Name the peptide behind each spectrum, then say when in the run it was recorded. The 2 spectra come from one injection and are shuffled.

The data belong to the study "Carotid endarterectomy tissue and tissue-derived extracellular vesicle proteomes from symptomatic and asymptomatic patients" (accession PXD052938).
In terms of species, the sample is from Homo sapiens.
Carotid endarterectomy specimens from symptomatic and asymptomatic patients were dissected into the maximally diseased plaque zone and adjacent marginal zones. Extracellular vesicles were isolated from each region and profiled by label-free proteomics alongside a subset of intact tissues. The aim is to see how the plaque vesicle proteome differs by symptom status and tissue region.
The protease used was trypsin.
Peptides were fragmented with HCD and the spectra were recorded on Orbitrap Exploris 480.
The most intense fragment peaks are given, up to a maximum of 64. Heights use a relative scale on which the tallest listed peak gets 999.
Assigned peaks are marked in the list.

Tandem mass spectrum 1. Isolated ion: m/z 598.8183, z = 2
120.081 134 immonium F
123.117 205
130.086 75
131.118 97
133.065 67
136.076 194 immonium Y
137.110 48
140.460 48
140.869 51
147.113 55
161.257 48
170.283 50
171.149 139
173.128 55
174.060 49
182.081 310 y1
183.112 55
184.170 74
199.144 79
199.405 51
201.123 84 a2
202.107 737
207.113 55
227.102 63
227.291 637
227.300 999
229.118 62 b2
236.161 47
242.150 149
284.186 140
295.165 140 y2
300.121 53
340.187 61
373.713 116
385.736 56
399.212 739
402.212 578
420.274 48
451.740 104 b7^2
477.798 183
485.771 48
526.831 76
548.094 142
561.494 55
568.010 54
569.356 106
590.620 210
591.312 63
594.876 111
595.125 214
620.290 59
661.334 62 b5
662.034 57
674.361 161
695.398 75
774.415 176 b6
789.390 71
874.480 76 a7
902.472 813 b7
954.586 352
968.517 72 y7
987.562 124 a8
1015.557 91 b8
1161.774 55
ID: LDFREIQIY
How sure: 0.98
tR = 68.4 min

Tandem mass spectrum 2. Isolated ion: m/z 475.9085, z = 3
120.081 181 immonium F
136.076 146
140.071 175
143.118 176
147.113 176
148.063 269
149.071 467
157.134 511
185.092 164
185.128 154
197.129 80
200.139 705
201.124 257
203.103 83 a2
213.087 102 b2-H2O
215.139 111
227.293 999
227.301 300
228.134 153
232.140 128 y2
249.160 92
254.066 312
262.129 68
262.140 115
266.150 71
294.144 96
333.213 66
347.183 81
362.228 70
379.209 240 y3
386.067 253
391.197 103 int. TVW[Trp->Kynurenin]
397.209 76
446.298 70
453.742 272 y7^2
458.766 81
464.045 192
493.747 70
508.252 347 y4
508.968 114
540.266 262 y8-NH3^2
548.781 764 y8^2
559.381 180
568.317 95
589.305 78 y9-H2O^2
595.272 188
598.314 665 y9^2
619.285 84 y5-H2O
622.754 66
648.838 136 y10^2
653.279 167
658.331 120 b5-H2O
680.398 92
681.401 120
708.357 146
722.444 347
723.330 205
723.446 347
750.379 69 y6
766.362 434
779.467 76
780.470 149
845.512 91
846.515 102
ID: ETVW[Trp->Kynurenin]RLEEFGR
How sure: 0.90
tR = 45.3 min